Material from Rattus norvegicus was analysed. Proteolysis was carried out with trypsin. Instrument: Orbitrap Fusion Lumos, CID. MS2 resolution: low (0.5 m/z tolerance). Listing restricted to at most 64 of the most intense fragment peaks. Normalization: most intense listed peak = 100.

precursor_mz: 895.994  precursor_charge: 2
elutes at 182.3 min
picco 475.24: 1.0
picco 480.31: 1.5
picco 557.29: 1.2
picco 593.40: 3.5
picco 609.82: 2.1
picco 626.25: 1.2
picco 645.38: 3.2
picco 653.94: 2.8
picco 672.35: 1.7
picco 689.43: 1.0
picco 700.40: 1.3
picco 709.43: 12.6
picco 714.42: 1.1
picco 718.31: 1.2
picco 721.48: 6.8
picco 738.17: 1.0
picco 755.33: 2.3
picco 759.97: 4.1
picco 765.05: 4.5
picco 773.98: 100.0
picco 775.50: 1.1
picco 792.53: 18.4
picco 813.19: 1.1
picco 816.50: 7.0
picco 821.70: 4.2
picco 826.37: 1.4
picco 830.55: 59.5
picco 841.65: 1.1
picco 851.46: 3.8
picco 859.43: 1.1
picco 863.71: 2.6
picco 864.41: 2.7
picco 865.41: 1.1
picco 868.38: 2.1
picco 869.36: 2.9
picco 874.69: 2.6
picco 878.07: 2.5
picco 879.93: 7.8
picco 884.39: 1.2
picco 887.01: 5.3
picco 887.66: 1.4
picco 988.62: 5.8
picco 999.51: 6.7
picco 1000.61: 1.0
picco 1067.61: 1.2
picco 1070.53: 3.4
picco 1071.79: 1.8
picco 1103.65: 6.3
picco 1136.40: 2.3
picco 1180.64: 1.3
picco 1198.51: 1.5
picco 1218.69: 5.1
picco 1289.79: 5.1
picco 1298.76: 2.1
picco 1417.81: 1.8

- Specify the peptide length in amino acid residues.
  14 amino acid residues.

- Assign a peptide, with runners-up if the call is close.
  [+229.1629]-HLLQAPVDDAQEIL (confidence 99%)

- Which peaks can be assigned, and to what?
  y9+ (999.51); y10+ (1070.53); b3+ (593.40); b4+ (721.48); b5+ (792.53); b7+ (988.62); b8+ (1103.65); b9+ (1218.69); b9++ (609.82); b10+ (1289.79); b10++ (645.38); b11+ (1417.81); b11++ (709.43); b12++ (773.98); b13++ (830.55); p-H2O++ (887.01); y9+ 13C (1000.61)

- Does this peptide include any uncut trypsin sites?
  No, none.

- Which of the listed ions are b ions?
  b3, b4, b5, b7, b8, b9, b10, b11, b12 and b13.

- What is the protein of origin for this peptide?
  Protein transport protein SEC23 (Sec23a, F7F6X6), residues 683 to 696.

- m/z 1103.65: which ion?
  m/z 1103.65 is labelled b8+, which refers to the first 8 residues (HLLQAPVD), charge 1+.